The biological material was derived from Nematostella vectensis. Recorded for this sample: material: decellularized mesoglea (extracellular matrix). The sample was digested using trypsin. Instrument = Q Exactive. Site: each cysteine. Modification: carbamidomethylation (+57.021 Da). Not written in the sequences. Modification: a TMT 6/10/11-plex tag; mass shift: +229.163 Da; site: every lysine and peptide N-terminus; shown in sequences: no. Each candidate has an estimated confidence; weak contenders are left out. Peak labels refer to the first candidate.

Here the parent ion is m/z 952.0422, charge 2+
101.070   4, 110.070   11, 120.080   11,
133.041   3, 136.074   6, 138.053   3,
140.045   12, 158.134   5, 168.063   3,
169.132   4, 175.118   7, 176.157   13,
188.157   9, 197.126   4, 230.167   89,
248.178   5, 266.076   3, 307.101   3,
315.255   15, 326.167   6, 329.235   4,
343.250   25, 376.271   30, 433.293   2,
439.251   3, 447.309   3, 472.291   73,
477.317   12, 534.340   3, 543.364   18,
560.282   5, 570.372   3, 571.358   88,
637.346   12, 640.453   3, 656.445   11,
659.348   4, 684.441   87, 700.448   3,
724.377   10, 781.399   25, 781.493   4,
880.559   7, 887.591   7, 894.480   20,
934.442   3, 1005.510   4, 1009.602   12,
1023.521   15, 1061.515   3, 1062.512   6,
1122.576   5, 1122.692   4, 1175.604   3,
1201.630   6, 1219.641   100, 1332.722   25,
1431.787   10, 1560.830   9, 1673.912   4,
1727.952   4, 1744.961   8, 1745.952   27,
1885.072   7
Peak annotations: y1 +K at 376.271 | y2 +T at 477.317 | y3 +C at 637.346 | y4 +S at 724.377 | y5 +G at 781.399 | y6 +L at 894.480 | y7 +E at 1023.521 | y9 +PV at 1219.641 | y10 +L at 1332.722 | y11 +V at 1431.787 | y12 +E at 1560.830 | b1 +L at 343.250 | b2 +E at 472.291 | b3 +V at 571.358 | b4 +L at 684.441 | b5 +P at 781.493 | b6 +V at 880.559 | b7 +E at 1009.602 | b8 +L at 1122.692 | y7-H2O at 1005.510 | y9-H2O at 1201.630 | a1 at 315.255 | a3 at 543.364 | a4 at 656.445 | int(PV-CO) at 169.132 | int(PV) at 197.126 | int(PVE) at 326.167 | int(EVLP) at 439.251 | immonium C(cam) at 133.041 | tag ion at 230.167
Shortlist:
* LEVLPVELGSCTK (90%)
Modifications: only the fixed ones
Elemental formula: C79[13C]8H149N17[15N]2O25S
Precursor error: -10.7 ppm
Source protein: PDZ domain-containing protein (NEMVEDRAFT_v1g10117, A7SS78)
Protein positions: 271-283
Organism: Nematostella vectensis
Observed mass: 1902.070 Da
Residues the ladder does not order: none